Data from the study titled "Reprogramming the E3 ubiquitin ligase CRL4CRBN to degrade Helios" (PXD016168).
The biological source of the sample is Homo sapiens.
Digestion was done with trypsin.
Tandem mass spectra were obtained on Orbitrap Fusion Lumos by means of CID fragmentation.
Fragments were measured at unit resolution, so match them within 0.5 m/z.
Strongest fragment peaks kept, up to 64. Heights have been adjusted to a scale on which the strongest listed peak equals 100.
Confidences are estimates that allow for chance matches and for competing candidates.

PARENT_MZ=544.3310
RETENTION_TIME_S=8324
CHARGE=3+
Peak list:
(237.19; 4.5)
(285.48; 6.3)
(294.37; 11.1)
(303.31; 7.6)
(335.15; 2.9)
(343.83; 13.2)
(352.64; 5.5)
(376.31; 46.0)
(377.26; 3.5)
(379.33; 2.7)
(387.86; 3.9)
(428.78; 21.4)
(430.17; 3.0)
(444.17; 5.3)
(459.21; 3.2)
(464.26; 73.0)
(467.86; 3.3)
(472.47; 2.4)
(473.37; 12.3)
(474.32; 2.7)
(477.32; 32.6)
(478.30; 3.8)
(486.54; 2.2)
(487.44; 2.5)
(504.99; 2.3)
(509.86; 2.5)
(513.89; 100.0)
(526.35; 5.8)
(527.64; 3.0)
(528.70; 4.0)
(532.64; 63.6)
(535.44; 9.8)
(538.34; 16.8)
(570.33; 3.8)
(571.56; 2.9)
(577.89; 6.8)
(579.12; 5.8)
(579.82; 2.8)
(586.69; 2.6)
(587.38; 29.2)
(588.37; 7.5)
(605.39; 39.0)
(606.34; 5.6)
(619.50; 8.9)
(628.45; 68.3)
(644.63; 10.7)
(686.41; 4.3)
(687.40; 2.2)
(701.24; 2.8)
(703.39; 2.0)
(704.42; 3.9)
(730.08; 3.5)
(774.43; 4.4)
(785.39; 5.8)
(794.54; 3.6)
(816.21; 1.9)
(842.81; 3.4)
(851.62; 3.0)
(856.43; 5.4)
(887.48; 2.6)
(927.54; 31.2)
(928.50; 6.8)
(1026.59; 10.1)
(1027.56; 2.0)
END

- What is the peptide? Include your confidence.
  [TMT6plex]-VDILDAAVQTK[TMT6plex]
Chance of being right: 99%

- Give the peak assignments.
  376.31 y(1), 377.26 y(1) isotope, 428.78 b(6) 2+, 444.17 b(2), 464.26 b(7) 2+, 477.32 y(2), 478.30 y(2) isotope, 513.89 b(8) 2+, 577.89 b(9) 2+, 587.38 y(3)-H2O, 605.39 y(3), 606.34 y(3) isotope, 619.50 b(10)-H2O 2+, 628.45 b(10) 2+, 686.41 y(4)-H2O, 704.42 y(4), 785.39 b(5), 856.43 b(6), 927.54 b(7), 928.50 b(7) isotope, 1026.59 b(8), 1027.56 b(8) isotope

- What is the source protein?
  Protein TASOR 2 (TASOR2, Q5VWN6), residues 1003 to 1013.

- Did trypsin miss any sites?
  None were missed.

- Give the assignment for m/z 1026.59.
  Peak m/z 1026.59 -> b(8): the first 8 residues (VDILDAAV), charge 1+.

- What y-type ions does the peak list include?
  y1, y2, y3 and y4.